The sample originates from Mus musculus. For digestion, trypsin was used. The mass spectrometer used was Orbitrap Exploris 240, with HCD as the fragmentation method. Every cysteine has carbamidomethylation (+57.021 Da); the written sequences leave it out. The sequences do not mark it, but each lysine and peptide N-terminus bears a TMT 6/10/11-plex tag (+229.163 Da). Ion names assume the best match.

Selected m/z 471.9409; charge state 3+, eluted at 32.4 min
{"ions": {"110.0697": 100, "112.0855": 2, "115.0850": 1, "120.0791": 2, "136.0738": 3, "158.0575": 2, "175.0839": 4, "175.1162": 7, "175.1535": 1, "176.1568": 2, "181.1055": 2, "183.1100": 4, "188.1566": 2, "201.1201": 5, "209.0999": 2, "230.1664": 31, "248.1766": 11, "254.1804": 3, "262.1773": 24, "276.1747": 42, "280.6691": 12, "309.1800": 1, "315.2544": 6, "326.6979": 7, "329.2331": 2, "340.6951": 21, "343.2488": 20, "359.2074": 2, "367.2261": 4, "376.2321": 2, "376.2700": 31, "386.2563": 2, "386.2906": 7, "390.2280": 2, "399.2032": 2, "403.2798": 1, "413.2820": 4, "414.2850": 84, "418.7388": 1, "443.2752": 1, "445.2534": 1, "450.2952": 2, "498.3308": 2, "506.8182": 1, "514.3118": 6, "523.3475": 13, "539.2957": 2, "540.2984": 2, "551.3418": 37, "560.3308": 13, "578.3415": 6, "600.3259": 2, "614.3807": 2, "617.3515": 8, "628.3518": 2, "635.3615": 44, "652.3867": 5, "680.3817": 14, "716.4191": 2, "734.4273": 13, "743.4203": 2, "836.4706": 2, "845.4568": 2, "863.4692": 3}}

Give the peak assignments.
110.0697 imm(H), 414.2850 b2, 635.3615 y3, 276.1747 b3^2, 551.3418 b3, 230.1664 whole tag, 376.2700 y1, 340.6951 b4^2, 343.2488 b1, 680.3817 b4, 734.4273 y4, 560.3308 y2-18, 523.3475 a3, 617.3515 y3-18, 386.2906 a2, 315.2544 a1, 578.3415 y2, 652.3867 a4, 863.4692 y5, 390.2280 b5^2, 359.2074 y4-17^2, 845.4568 y5-18, 836.4706 b6, 209.0999 int. AH, 181.1055 int. AH-28, 716.4191 y4-18, 418.7388 b6^2

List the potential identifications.
1. LAHEVGW(+15.99)K (90%)

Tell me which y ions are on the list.
y1, y2, y3, y4 and y5.

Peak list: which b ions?
b1, b2, b3, b4, b5 and b6.

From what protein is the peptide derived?
Large ribosomal subunit protein uL13 (Rpl13a, P19253), residues 141 to 148; the same sequence is also encoded elsewhere (other genes: 1).